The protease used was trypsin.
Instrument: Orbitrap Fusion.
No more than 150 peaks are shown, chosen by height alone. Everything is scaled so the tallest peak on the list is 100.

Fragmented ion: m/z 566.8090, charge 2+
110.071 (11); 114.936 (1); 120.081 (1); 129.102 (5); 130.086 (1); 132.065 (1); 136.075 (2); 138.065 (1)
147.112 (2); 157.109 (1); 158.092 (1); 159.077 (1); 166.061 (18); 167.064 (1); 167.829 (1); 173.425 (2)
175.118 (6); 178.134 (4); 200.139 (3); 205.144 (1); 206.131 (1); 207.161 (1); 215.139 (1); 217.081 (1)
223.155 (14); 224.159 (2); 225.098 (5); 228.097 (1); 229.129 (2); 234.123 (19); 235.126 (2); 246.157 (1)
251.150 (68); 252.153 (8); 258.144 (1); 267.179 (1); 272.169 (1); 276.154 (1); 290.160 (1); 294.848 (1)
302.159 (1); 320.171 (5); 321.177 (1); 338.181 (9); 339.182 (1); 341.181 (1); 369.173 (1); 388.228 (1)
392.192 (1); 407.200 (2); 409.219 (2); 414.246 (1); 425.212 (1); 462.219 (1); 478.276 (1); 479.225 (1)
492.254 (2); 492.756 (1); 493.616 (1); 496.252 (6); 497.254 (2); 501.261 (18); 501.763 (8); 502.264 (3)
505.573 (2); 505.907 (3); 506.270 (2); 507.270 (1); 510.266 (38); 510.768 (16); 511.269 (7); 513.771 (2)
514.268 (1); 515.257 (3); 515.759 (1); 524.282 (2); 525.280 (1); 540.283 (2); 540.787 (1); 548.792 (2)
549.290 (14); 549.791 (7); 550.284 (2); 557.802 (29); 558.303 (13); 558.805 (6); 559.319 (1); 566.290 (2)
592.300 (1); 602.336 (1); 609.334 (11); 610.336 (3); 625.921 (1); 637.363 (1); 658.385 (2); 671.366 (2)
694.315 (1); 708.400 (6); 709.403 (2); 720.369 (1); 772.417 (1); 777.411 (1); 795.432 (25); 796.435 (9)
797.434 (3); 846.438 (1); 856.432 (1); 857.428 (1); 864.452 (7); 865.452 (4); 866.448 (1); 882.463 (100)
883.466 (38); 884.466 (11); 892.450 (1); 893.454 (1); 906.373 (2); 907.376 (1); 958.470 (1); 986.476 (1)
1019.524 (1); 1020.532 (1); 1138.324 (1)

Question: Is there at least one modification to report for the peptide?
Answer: No, there is none to report.

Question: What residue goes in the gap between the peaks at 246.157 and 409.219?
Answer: Difference 163.062, in line with tyrosine (Y) (residue mass 163.063).

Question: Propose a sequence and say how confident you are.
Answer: LHSSVISYAR (high)

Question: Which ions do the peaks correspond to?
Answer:
- 110.07: immonium H
- 136.08: immonium Y
- 157.11: y1-H2O
- 158.09: y1-NH3
- 175.12: y1
- 223.16: a2
- 224.16: a2+i
- 225.10: int HS
- 229.13: y2-NH3
- 246.16: y2
- 251.15: b2
- 252.15: b2+i
- 320.17: b3-H2O
- 321.18: b3-H2O+i
- 338.18: b3
- 339.18: b3+i
- 392.19: y3-NH3
- 407.20: b4-H2O
- 409.22: y3
- 425.21: b4
- 479.23: y4-NH3
- 496.25: y4
- 497.25: y4+i
- 501.26: y9-H2O^2
- 501.76: y9-H2O^2+i
- 502.26: y9-H2O^2+2i
- 506.27: b5-H2O
- 507.27: b5-H2O+i
- 510.27: y9^2
- 510.77: y9^2+i
- 511.27: y9^2+2i
- 524.28: b5
- 525.28: b5+i
- 557.80: precursor-H2O^2
- 558.30: precursor-H2O^2+i
- 558.81: precursor-H2O^2+2i
- 609.33: y5
- 610.34: y5+i
- 637.36: b6
- 708.40: y6
- 709.40: y6+i
- 795.43: y7
- 796.44: y7+i
- 797.43: y7+2i
- 864.45: y8-H2O
- 865.45: y8-H2O+i
- 866.45: y8-H2O+2i
- 882.46: y8
- 883.47: y8+i
- 884.47: y8+2i
- 1019.52: y9
- 1020.53: y9+i

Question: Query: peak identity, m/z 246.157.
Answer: Peak m/z 246.157 -> y2: the last 2 residues (AR), charge 1+.

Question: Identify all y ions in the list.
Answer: y1, y2, y3, y4, y5, y6, y7, y8 and y9.

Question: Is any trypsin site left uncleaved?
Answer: No.

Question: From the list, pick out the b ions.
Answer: b2, b3, b4, b5 and b6.